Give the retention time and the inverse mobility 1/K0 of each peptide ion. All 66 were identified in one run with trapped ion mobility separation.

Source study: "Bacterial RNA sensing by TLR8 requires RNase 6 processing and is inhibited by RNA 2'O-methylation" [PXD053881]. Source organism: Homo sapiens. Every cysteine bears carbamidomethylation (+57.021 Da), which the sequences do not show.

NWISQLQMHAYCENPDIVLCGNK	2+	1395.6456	79.8	1.399
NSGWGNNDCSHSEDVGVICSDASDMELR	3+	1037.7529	63.0	1.062
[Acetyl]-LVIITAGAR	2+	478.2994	67.9	0.821
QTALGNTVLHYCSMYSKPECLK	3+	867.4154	59.5	1.025
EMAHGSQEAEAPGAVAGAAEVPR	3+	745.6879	34.5	1.041
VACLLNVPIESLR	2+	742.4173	77.6	1.016
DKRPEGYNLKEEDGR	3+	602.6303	8.4	0.826
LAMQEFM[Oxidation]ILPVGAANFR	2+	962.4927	85.9	1.130
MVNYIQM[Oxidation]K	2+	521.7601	22.0	0.863
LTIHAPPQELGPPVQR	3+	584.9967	48.5	0.806
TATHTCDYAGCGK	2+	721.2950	6.3	0.958
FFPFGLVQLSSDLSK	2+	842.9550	91.3	1.079
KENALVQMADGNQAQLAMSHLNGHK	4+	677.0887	55.7	0.885
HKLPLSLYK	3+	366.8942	24.4	0.718
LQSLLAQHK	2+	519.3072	15.0	0.879
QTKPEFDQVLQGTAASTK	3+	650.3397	43.9	0.872
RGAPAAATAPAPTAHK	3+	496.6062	6.8	0.837
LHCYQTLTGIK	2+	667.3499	27.0	0.972
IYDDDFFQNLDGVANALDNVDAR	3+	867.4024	91.3	0.972
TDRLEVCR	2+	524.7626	9.1	0.862
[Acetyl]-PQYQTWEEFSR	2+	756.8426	59.6	0.981
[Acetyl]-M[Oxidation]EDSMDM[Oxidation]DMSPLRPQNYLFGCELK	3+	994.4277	84.8	1.017
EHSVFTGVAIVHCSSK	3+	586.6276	34.1	0.897
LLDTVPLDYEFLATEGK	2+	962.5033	85.4	1.156
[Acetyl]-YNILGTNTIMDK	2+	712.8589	77.9	0.976
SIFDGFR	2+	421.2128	57.9	0.749
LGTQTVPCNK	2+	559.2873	10.7	0.868
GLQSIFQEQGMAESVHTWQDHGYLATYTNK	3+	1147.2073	77.7	1.157
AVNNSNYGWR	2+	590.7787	20.4	0.870
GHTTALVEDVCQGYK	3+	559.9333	34.0	0.806
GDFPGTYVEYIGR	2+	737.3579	69.4	1.018
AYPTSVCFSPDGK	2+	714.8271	45.0	0.944
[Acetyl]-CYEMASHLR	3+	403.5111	34.1	0.754
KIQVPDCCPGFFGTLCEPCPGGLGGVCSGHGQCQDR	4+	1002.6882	71.7	1.090
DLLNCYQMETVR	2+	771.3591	62.8	1.006
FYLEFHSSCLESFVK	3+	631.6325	77.6	0.874
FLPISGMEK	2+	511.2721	49.0	0.816
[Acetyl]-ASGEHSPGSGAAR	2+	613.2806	6.5	0.899
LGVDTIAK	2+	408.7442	27.0	0.749
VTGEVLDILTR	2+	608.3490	70.7	0.901
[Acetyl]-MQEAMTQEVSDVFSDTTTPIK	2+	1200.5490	86.6	1.272
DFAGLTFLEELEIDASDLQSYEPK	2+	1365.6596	74.6	1.375
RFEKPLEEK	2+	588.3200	7.3	0.901
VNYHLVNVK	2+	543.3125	23.3	0.875
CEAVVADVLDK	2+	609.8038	48.9	0.910
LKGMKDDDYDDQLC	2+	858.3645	28.3	1.031
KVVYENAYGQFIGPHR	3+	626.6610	41.1	0.875
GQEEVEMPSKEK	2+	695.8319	10.2	0.972
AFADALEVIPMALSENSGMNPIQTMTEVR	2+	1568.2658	95.1	1.479
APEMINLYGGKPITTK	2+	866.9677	50.8	1.130
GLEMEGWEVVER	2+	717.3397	70.2	0.962
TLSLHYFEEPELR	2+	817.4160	65.8	1.066
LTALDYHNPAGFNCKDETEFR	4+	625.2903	53.1	0.910
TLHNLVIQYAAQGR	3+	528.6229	46.8	0.816
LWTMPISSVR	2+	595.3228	66.5	0.896
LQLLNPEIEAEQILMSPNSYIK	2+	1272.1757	91.7	1.310
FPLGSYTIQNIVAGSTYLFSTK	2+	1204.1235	93.7	1.296
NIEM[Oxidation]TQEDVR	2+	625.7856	11.9	0.917
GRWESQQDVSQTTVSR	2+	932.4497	18.9	1.104
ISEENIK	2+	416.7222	9.2	0.763
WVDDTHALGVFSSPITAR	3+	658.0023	73.4	0.847
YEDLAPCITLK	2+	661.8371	60.8	0.953
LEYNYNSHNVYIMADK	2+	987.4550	48.9	1.157
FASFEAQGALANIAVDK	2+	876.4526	72.6	1.079
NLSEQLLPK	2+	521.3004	44.1	0.867
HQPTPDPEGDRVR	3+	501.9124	7.4	0.736